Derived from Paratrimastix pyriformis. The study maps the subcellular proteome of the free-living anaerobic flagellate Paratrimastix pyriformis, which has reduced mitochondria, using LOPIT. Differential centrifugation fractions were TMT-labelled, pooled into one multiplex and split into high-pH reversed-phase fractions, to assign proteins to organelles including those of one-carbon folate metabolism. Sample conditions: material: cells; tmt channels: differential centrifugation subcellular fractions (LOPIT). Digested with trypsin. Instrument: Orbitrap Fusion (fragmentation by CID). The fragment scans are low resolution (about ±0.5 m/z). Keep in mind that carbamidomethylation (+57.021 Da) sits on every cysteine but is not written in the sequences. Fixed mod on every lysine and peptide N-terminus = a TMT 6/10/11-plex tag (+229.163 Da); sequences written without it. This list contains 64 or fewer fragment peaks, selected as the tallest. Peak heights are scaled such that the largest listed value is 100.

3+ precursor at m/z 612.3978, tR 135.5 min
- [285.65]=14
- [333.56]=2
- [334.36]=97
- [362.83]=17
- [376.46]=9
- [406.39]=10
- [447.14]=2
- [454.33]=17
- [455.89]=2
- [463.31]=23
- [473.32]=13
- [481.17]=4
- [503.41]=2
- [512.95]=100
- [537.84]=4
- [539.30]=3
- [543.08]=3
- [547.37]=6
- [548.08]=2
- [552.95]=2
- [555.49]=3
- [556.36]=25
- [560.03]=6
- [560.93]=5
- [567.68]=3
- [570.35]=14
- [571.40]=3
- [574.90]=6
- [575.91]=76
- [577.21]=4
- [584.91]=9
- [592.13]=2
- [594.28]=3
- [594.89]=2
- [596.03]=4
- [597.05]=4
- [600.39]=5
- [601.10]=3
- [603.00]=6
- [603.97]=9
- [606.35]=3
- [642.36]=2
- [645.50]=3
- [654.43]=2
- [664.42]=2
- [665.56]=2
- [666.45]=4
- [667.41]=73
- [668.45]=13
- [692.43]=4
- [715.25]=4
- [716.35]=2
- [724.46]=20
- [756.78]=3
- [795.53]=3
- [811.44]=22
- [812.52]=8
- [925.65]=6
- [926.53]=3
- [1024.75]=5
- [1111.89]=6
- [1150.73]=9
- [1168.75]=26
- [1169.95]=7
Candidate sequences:
* LVLVGTLVSGPPPK [0.99]
Chemical formula: C81[13C]8H153N17[15N]2O21
Precursor error: +1.0 ppm
Matched intensity: 81%
Bonds covered: 9 of 13
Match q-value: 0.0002
From protein: Nuclear pore complex protein (PAPYR_4394, A0ABQ8UPK1)
Location: 708-721
Measured neutral mass: 1834.172 Da
Order not shown by the fragments: L1-L3, G5-L7
Fragment assignments: 285.65: y3++, 334.36: y4++, 362.83: y5++, 376.46: y1, 406.39: y6++, 454.33: b7-H2O++, 455.89: y7++, 463.31: b7++, 473.32: y2, 512.95: b8++, 547.37: b9-H2O++, 555.49: b3, 556.36: b9++, 570.35: y3, 571.40: y3 isotope, 575.91: b10-H2O++, 584.91: b10++, 654.43: b4, 667.41: y4, 668.45: y4 isotope, 724.46: y5, 811.44: y6, 925.65: b7, 926.53: b7 isotope, 1024.75: b8, 1150.73: b10-H2O, 1168.75: b10